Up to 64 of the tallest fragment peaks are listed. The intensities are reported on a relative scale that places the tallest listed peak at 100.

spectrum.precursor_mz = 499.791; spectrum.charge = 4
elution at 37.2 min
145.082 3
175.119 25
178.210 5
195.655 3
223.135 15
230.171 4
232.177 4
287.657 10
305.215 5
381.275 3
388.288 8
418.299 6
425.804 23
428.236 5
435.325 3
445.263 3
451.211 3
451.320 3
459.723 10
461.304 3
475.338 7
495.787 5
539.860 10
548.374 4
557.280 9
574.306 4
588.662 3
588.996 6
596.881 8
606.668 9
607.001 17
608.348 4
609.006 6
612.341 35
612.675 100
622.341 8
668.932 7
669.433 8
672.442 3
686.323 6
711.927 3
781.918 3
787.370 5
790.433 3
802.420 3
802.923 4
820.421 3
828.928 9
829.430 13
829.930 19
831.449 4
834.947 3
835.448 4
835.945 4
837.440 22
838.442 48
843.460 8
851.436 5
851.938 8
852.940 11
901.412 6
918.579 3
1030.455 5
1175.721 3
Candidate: (tmtpro)-IK(tmtpro)VENTEENRR [very strong]
Molecular formula: C72[13C]14H148N22[15N]4O27 | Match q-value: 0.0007 | Source protein: Fructose-bisphosphate aldolase B (Aldob, Q91Y97) | Location: 47-57 | Organism: Mus musculus | Neutral mass: 1995.135 Da | Order not fixed by the main ion series: T6-E7, N9-R10
Labelled peaks: 175.12 is y1+ | 223.14 is y3++ | 287.66 is y4++ | 305.22 is intact tag | 418.30 is b1+ | 425.80 is b2++ | 428.24 is y3-NH3+ | 445.26 is y3+ | 451.21 is y7-NH3++ | 459.72 is y7++ | 475.34 is b3++ | 539.86 is b4++ | 557.28 is y4-NH3+ | 574.31 is y4+ | 596.88 is b5++ | 686.32 is y5-NH3+ | 711.93 is b7++ | 787.37 is y6-NH3+ | 901.41 is y7-NH3+ | 1030.46 is y8-NH3+ | 1175.72 is b5-NH3+

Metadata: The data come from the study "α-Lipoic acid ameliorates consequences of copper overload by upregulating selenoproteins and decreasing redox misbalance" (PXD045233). Sample species: Mus musculus. Conditions of this sample: strain: 3T3-L1; material: preadipocytes; method: TMTpro labelling, no fractionation. The proteins were cleaved with trypsin. Peptide fragmentation: HCD.